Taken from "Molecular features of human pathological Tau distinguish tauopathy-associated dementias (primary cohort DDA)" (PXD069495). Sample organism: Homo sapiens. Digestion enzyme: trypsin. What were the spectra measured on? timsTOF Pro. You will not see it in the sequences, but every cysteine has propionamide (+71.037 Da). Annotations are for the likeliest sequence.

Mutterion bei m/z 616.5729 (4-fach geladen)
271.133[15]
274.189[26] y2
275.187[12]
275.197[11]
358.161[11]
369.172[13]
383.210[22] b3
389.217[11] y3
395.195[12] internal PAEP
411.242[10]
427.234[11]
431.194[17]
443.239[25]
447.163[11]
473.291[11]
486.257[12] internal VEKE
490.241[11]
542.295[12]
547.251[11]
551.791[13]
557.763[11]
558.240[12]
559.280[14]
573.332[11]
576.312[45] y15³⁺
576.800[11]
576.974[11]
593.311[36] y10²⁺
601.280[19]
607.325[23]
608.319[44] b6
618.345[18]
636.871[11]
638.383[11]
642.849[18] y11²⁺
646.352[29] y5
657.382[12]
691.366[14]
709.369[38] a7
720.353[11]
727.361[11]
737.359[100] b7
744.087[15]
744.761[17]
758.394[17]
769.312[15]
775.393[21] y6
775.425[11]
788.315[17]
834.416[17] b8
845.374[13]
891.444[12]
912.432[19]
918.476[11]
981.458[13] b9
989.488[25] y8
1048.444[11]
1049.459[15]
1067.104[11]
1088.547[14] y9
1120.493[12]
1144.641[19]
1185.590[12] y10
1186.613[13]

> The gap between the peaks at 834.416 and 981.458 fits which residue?
That is a gap of 147.042, so it matches methionine (M) with oxidation (residue mass 147.035).

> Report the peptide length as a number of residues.
Length: 22 residues.

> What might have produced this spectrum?
RPEGPAEPM[Oxidation]VVVPVDVEKEDVR
Confidence: almost certain, 99%

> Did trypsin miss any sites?
Yes, 1; the enzyme did not cut after K18.

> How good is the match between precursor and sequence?
Since the calculated m/z is 616.5692, the error works out to +6.1 ppm.

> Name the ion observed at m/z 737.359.
You are looking at b7 at m/z 737.359, which corresponds to the first 7 residues (RPEGPAE), charge 1+.